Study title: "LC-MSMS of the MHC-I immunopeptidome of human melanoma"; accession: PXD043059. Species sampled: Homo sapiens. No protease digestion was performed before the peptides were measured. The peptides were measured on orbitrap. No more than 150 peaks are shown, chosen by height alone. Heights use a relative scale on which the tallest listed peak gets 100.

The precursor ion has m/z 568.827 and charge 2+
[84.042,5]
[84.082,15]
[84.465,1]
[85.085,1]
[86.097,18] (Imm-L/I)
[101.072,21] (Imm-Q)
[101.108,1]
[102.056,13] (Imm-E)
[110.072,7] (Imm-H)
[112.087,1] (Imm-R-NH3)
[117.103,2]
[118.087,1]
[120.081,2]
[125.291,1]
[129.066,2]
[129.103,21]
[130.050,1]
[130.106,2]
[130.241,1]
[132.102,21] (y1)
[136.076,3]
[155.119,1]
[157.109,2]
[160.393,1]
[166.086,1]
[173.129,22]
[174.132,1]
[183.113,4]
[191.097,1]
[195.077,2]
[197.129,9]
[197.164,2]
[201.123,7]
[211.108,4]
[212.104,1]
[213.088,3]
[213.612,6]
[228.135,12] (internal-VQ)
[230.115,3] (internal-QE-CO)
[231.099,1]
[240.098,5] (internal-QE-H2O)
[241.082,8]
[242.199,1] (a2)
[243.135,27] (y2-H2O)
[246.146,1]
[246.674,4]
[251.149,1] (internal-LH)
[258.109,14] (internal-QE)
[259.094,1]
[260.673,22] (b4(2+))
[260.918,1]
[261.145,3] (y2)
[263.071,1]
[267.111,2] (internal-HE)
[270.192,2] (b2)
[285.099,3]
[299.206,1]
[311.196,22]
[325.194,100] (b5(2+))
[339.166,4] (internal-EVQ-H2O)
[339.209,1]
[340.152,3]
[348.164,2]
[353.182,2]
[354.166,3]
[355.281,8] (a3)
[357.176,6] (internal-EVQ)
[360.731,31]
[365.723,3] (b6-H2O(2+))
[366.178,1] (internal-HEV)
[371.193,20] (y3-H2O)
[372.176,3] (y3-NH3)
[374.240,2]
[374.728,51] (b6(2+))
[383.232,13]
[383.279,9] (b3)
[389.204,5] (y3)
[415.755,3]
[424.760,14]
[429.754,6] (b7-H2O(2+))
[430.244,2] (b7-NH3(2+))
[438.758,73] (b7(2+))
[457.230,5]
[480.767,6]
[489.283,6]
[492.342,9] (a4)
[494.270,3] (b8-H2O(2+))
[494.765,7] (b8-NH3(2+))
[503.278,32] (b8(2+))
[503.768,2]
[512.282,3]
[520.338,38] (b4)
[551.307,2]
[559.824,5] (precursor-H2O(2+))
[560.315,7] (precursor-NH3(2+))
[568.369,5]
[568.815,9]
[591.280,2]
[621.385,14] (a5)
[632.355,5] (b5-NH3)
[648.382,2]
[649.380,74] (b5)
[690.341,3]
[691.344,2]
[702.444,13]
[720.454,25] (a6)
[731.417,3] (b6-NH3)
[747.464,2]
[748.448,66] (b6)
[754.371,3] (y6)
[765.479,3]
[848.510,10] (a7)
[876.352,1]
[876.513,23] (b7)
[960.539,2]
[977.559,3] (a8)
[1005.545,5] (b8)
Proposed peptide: RLLHEVQEL
Probability: 0.99
Mods: none
Molecular formula: C50H85N15O15
Calculated monoisotopic mass: 1135.6350 Da
Intensity explained: 72%
Protein: Dynactin subunit 2 (DCTN2, Q13561)
Precursor neutral mass: 1135.639 Da